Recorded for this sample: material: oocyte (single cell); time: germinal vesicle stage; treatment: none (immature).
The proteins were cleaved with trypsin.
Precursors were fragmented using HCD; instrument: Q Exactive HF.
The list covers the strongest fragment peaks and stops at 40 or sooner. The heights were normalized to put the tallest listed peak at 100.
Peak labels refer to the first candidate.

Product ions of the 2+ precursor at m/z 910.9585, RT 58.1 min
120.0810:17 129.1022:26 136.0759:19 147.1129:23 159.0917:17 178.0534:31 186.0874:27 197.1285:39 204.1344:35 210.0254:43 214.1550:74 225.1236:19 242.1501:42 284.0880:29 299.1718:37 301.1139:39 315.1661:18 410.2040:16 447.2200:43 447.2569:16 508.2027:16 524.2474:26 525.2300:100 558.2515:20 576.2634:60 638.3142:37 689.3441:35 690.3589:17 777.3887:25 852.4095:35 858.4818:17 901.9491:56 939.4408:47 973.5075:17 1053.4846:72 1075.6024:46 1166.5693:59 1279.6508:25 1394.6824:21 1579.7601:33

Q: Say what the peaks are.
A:
m/z 147.11: y1
m/z 204.13: y2
m/z 447.22: y4
m/z 576.26: y5
m/z 689.34: y6
m/z 852.41: y7
m/z 939.44: y8
m/z 1053.48: y9
m/z 1166.57: y10
m/z 1279.65: y11
m/z 1394.68: y12
m/z 1579.76: y14
m/z 242.15: b2
m/z 299.17: b3
m/z 129.10: y1-H2O
m/z 315.17: y3-H2O
m/z 558.25: y5-H2O
m/z 225.12: b2-NH3
m/z 410.20: b4-NH3
m/z 524.25: b5-H2O
m/z 525.23: b5-NH3
m/z 638.31: b6-NH3
m/z 214.16: a2
m/z 901.95: parent-H2O^2
m/z 186.09: int(GQ)
m/z 301.11: int(GQD)
m/z 136.08: immonium Y

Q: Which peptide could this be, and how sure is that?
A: QLGQDLLNSYIENEGK
Probability correct: 0.99
Competing matches: none found

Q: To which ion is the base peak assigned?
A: The annotation at m/z 525.2300 is b5-NH3, which stands for the first 5 residues (QLGQD), charge 1+ after loss of ammonia.

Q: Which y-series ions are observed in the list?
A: y1, y2, y4, y5, y6, y7, y8, y9, y10, y11, y12 and y14.